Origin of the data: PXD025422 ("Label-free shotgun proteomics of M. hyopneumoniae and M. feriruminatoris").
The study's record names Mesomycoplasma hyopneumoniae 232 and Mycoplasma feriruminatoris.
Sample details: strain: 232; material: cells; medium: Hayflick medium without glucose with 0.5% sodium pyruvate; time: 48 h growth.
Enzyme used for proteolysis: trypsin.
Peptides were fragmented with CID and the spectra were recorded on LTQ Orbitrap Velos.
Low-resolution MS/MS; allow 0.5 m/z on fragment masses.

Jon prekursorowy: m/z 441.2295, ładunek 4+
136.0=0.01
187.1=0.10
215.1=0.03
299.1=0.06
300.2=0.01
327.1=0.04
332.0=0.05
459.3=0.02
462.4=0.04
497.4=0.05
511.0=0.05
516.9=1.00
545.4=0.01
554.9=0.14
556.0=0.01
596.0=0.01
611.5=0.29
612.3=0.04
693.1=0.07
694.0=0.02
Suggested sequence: TLYYLDFHHLPQSK [almost certain, 99%]
Modified residues: none | Elemental formula: C84H120N20O22 | Theoretical neutral mass: 1760.8886 Da | Intensity explained: 87% | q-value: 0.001 | Measured neutral mass: 1760.889 Da | Residues the ladder does not order: T1-L2, F7-L10, P11-K14
Interpreted peaks:
- a2, 187.1
- b2, 215.1
- y8^3, 332.0
- y4, 459.3
- y11^3, 462.4
- y8^2, 497.4
- y12^3, 516.9
- y9^2, 554.9
- y10^2, 611.5
- y11^2, 693.1